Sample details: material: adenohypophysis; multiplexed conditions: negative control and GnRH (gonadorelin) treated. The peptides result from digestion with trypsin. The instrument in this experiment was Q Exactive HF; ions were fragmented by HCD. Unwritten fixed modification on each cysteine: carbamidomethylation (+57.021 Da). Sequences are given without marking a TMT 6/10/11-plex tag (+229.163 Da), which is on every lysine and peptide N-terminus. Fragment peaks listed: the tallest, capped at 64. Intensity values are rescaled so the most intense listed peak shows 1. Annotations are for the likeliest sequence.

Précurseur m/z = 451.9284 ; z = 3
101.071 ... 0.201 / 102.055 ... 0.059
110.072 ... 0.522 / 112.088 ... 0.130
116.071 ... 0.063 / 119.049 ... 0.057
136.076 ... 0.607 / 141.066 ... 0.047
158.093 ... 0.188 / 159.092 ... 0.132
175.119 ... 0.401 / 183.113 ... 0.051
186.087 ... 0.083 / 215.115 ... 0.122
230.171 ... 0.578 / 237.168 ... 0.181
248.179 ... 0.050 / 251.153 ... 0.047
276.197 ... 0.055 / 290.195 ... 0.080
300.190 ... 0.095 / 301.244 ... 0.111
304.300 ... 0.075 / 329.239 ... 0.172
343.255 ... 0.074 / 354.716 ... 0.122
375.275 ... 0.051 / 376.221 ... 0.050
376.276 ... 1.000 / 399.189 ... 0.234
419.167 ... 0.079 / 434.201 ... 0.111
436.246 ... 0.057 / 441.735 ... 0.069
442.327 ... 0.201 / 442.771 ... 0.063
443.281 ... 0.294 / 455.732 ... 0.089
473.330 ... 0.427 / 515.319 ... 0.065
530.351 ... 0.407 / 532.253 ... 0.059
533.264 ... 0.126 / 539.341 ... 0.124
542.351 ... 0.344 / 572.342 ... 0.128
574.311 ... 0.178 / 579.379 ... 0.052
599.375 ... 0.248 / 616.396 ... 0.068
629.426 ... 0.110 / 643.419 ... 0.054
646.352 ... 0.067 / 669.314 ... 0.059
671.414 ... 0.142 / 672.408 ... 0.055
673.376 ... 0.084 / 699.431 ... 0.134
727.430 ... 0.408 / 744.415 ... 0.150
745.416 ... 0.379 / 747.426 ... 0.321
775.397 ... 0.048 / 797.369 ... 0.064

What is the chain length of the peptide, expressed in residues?
The peptide is 10 residues long.

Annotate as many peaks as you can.
y1: 175.119
y4: 434.201
y5: 533.264
y6: 646.352
y7: 775.397
b1: 343.255
b2: 442.327
b3: 579.379
b3^2: 290.195
b4^2: 354.716
y1-17: 158.093
immonium E: 102.055
immonium H: 110.072
immonium R-17: 112.088
intact tag: 230.171

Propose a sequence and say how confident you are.
  LVHELVSGDR (0.99)
Likely also present: VNVGQVGPK, 3+, precursor 452.62. Ions: y1 376.276, b2 443.281, y2 473.330, y3 530.351, b3 542.351, b4 599.375, b5 727.430